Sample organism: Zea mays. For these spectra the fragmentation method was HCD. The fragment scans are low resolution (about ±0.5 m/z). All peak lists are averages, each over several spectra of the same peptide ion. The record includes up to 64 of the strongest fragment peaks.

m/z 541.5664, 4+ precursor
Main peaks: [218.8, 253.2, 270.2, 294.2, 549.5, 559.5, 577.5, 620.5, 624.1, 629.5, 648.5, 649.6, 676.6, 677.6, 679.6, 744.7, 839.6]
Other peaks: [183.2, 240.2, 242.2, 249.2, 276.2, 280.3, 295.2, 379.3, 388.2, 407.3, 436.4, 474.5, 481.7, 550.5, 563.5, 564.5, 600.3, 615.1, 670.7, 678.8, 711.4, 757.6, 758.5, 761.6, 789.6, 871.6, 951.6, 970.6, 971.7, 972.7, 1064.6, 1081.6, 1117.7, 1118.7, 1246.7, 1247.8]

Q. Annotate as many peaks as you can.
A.
mz,ion
294.2,y2
407.3,y3
563.5,y5
620.5,y6
757.6,y7
379.3,y7^2
871.6,y8
970.6,y9
1117.7,y10
1246.7,y11
624.1,y11^2
744.7,y13^2
270.2,b2
577.5,b5
676.6,b6
789.6,b7
276.2,y2-18
615.1,y11-18^2
253.2,b2-17
549.5,a5
648.5,a6
761.6,a7
436.4,a4 or y8^2
559.5,y10^2 or b5-18
677.6,b6 isotope
758.5,y7 isotope
971.7,y9 isotope
1118.7,y10 isotope
1247.8,y11 isotope

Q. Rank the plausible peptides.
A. LRPPLVLQEFVNHGGVIFK
Reliability: very high

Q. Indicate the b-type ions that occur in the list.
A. b2, b5, b6 and b7.

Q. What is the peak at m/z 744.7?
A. The m/z 744.7 peak is y13^2, meaning the last 13 residues (LQEFVNHGGVIFK), charge 2+.

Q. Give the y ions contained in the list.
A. y2, y3, y5, y6, y7, y8, y9, y10, y11 and y13.

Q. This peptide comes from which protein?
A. Inositol-tetrakisphosphate 1-kinase 1 (ITPK1, Q84Y01), residues 180 to 198.